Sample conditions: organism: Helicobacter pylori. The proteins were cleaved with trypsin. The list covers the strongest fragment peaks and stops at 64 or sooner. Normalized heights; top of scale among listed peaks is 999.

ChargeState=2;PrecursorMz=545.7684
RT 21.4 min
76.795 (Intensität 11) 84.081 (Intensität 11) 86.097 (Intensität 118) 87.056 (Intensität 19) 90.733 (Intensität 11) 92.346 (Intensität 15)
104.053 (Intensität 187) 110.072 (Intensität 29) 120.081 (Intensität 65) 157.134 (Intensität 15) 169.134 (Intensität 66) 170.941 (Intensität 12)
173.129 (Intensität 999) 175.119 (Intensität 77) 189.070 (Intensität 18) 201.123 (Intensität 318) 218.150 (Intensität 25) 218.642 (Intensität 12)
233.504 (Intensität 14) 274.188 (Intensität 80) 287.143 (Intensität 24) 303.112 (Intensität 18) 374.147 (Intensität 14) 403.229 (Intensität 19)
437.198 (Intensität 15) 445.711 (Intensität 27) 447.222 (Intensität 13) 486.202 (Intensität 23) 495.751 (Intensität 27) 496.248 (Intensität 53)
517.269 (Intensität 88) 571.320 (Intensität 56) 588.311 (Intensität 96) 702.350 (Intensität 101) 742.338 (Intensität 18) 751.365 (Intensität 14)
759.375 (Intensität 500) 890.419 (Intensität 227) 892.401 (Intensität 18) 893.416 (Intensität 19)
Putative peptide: SLMGNANEVR
Est. probability: 99%
Modified residues: none
Monoisotopic mass: 1089.5237 Da
Error: -1.3 ppm
Cleavages seen: 8 of 9
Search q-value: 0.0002
Measured neutral mass: 1089.522 Da
Residues whose order the peaks leave open: S1-L2
What each peak is:
173.129  a2
759.375  y7
201.123  b2
890.419  y8
104.053  immonium M
86.097  immonium L/I
702.350  y6
588.311  y5
517.269  y4
274.188  y2
175.119  y1
445.711  y8++
486.202  b5-NH3
87.056  immonium N
403.229  y3
303.112  int MGN
189.070  int MG
437.198  y8-NH3++
374.147  int MGNA